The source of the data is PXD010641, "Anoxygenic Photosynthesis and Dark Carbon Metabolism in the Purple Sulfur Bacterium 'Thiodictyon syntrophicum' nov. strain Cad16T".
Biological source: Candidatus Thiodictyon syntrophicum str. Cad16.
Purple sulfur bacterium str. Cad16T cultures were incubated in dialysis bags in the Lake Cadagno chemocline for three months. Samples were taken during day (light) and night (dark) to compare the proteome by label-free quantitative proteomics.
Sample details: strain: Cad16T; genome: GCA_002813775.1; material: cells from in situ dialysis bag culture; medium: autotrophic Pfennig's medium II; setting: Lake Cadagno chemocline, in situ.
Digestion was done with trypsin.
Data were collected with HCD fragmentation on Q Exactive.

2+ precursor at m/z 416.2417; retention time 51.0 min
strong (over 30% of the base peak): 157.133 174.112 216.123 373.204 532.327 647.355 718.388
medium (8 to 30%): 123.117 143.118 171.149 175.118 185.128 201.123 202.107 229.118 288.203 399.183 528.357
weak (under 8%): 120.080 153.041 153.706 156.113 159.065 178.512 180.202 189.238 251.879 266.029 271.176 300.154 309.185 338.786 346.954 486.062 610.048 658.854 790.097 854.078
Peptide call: LADLMLR
Confidence: high
Calculated mass: 830.4684 Da | Share of listed intensity explained: 50% | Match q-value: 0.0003 | From protein: CARDB domain-containing protein (THSYN_09635, A0A2K8UGR2) | Position in protein: 797-803 | Neutral mass: 830.469 Da
Labelled peaks: 175.12 y1, 288.20 y2, 532.33 y4, 647.36 y5, 718.39 y6, 185.13 b2, 300.15 b3, 271.18 y2-NH3, 157.13 a2, 201.12 int DL-CO, 229.12 int DL